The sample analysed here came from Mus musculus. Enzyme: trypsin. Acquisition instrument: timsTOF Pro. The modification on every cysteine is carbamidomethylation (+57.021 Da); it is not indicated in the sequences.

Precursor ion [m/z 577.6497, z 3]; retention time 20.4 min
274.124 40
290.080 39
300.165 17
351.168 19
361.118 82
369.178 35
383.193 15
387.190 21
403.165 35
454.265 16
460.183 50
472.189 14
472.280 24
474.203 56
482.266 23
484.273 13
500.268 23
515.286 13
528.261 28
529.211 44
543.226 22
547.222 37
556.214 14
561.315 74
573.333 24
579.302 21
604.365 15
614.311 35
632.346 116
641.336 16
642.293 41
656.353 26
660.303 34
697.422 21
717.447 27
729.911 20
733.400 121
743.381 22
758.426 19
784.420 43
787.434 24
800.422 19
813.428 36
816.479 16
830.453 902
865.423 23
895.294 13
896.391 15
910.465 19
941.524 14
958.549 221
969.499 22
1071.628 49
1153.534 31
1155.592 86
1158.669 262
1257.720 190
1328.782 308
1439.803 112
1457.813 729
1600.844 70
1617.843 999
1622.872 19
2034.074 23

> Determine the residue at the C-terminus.
It is arginine (R).

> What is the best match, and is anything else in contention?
{"ICEAVSLKPTAWSLR": "99%"}

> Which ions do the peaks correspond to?
561.315  y4
632.346  y5
733.400  y6
830.453  y7
958.549  y8
1071.628  y9
1158.669  y10
1328.782  y12
1457.813  y13
1617.843  y14
274.124  b2
403.165  b3
474.203  b4
660.303  b6
813.428  y7-NH3
941.524  y8-NH3
1439.803  y13-H2O
800.422  y14-H2O(2+)
642.293  b6-H2O
290.080  internal CE
361.118  internal CEA
387.190  internal EAVS
460.183  internal CEAV

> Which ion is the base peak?
For m/z 1617.843, the assignment is y14: the last 14 residues (CEAVSLKPTAWSLR), charge 1+.